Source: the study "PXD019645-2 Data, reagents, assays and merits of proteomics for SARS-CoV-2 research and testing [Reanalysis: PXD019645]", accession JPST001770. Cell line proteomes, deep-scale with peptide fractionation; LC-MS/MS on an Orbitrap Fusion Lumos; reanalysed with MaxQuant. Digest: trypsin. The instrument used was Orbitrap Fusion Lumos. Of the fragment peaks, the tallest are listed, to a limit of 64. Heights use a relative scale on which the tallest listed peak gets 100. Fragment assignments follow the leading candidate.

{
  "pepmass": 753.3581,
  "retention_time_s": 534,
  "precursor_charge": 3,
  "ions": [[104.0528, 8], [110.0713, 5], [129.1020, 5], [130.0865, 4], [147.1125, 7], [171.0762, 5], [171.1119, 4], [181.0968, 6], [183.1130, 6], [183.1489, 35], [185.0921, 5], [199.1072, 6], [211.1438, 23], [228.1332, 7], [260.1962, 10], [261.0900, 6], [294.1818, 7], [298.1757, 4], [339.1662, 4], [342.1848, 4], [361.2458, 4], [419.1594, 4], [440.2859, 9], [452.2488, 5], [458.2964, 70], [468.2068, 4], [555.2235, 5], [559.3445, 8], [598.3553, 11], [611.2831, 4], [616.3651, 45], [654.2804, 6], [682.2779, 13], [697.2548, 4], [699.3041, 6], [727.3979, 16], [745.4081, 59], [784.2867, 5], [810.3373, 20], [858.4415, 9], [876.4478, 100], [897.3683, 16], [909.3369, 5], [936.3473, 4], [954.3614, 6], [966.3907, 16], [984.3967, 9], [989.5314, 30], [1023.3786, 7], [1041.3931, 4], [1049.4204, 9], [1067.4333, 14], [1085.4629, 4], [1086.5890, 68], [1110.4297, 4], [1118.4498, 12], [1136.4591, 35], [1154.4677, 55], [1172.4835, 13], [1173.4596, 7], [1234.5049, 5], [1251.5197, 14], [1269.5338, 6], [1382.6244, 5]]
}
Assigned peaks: 104.05 immonium M; 110.07 immonium H; 129.10 y1-H2O; 130.09 y1-NH3; 147.11 y1; 171.11 internal-TP-CO; 181.10 internal-TP-H2O; 183.15 internal-PL-CO; 185.09 internal-SP; 199.11 internal-TP; 211.14 internal-PL; 228.13 b2; 260.20 y2; 261.09 internal-ME; 298.18 internal-SPL; 342.18 internal-PLM; 361.25 y3; 419.16 internal-MEGT; 440.29 y4-H2O; 458.30 y4; 559.34 y5; 598.36 y6-H2O; 616.37 y6; 654.28 a6; 682.28 b6; 727.40 y7-H2O; 745.41 y7; 810.34 b7; 858.44 y8-H2O; 876.45 y8; 897.37 b8; 966.39 b9-H2O; 984.40 b9; 989.53 y9; 1067.43 b10-H2O; 1086.59 y10; 1154.47 b11-H2O; 1172.48 b11; 1251.52 b12-H2O; 1269.53 b12; 1382.62 b13
Best match: LNDSDHQSSTSPLMEGTPTIK
Posterior probability: 99%
PTMs: none
Formula: C93H152N26O37S
Theoretical neutral mass: 2257.0532 Da
Share of listed intensity explained: 83%
Backbone bonds with an ion: 15 of 20
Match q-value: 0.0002
Order not fixed by the main ion series: L1-N2, D3-H6, T10-S11